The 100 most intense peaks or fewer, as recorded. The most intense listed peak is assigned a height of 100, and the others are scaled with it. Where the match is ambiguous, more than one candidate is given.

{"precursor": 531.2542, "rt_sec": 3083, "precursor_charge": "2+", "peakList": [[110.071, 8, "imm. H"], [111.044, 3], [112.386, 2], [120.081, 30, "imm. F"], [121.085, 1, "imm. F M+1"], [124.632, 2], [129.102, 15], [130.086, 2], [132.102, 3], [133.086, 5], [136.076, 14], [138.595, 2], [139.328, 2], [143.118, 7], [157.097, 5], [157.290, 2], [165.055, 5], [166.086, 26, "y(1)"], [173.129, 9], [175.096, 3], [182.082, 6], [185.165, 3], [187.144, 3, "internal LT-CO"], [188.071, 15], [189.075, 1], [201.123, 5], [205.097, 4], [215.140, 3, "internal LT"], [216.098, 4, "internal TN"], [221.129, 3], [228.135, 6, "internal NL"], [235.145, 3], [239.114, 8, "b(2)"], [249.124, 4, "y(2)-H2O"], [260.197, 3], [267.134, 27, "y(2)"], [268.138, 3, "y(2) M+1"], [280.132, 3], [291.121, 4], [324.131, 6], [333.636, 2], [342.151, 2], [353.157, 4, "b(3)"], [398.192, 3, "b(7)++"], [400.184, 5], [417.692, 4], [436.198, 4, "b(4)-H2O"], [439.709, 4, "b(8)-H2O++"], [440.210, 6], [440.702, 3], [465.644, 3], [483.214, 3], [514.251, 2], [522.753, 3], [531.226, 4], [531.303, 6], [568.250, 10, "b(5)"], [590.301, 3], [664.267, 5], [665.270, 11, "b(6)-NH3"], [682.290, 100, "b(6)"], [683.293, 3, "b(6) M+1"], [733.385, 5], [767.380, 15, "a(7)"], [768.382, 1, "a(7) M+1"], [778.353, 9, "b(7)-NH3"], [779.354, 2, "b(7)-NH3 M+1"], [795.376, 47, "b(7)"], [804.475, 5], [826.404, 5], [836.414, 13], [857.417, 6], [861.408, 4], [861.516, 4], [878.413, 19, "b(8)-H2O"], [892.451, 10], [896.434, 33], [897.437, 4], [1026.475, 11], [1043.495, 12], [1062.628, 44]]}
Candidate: HTNTNNLTF (confidence 99%)
Theoretical neutral mass: 1060.4938 Da | Precursor error: +0.1 ppm | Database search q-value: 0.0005 | Protein's organism: Homo sapiens

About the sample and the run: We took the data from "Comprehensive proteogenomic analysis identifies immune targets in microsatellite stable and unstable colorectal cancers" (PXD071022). Material from Homo sapiens was analysed. Recorded for this sample: material: primary tumor tissue (colon); clinical group: gastrointestinal stromal tumor; extract: HLA class I peptides (W6/32 immunoprecipitation). No protease digestion was performed before the peptides were measured. Measurements were performed with Orbitrap Ascend as the instrument.